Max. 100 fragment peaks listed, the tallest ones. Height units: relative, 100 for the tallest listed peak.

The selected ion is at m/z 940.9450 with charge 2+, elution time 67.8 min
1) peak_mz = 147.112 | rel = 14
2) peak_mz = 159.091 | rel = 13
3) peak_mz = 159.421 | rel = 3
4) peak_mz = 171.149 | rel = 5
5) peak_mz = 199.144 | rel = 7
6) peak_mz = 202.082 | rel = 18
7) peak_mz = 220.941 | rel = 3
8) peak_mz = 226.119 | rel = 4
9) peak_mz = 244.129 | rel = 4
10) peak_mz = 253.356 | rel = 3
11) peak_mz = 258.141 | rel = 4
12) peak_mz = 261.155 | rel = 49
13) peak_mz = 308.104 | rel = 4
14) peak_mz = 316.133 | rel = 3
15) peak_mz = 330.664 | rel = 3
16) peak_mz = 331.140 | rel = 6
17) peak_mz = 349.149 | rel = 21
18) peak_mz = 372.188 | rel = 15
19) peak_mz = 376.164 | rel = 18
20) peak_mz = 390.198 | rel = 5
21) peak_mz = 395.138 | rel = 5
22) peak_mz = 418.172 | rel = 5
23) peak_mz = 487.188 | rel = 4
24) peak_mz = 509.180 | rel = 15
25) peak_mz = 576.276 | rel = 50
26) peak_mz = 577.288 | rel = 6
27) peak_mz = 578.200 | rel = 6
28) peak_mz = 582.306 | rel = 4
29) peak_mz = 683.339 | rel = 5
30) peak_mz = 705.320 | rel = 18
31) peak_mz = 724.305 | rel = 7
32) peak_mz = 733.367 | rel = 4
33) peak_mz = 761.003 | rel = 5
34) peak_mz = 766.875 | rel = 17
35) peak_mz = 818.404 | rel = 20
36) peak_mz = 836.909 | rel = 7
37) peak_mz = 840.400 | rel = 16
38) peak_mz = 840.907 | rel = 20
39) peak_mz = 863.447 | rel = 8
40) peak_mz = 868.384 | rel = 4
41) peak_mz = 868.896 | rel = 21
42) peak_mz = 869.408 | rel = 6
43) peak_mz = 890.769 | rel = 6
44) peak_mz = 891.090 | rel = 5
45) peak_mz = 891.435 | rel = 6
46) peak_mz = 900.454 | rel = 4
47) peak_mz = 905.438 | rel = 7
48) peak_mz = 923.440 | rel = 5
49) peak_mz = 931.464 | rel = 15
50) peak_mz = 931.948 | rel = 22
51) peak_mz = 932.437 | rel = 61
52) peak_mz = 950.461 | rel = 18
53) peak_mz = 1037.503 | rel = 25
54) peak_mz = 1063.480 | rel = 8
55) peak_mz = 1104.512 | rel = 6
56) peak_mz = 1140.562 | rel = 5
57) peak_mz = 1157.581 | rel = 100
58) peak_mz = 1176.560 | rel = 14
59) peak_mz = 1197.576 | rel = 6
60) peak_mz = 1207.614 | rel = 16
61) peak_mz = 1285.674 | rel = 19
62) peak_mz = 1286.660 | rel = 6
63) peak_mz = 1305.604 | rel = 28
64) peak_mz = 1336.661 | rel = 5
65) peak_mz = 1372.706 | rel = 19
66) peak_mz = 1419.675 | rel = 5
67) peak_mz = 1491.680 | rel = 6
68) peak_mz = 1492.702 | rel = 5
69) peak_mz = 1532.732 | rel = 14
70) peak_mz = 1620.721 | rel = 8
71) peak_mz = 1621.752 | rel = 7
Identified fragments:
- y1 +K, 147.11
- y2 +N, 261.16
- y3 +E, 390.20
- y4 +W, 576.28
- y5 +E, 705.32
- y6 +L, 818.40
- y9 +PEI, 1157.58
- y10 +K, 1285.67
- y11 +S, 1372.71
- y12 +C[Carbamidomethyl], 1532.73
- y12++, 766.88
- y13++ +F, 840.40
- b2 +NS, 202.08
- b3 +F, 349.15
- b4 +C[Carbamidomethyl], 509.18
- b6 +SK, 724.31
- b9 +PEI, 1063.48
- b10 +L, 1176.56
- b11 +E, 1305.60
- b12 +W, 1491.68
- b13 +E, 1620.72
- y2-NH3, 244.13
- y3-H2O, 372.19
- y9-NH3, 1140.56
- b3-H2O, 331.14
- b5-H2O, 578.20
- p-H2O++, 931.95
- p-NH3++, 932.44
- int. FC[Carbamidomethyl], 308.10
- int. C[Carbamidomethyl]SK, 376.16
- int. SFC[Carbamidomethyl], 395.14
- W immonium, 159.09
- y13++ 13C, 840.91
Top hit: NSFC[Carbamidomethyl]SKPEILEWENK - very strong
Modified residues: carbamidomethylation on C4
Elemental formula: C83H125N21O27S
Calculated monoisotopic mass: 1879.8774 Da
Precursor mass error: -1.1 ppm
Share of listed intensity explained: 71%
Protein: Zinc finger MYM-type protein 2 (ZMYM2, Q9UBW7)
Location: 644-658
Neutral mass: 1879.875 Da
Residues the ladder does not order: N1-S2, P7-I9
Apparently also in the isolation window: VVEC[Carbamidomethyl]KPQPC[Carbamidomethyl]VVSVEGLSSSTTDAQLK, 3+, precursor 940.14. Ions: b2 199.14, y8 863.45, y10 1037.50, b10 1197.58, y12 1207.61, y13 1336.66

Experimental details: Biological source: Homo sapiens. Conditions of this sample: strain: U2OS; treatment: hydroxyurea; time: 24 h; extract: His10-SUMO-2 conjugate purification (denaturing). The protein sample was treated with trypsin for digestion. The peptide ions were fragmented by HCD.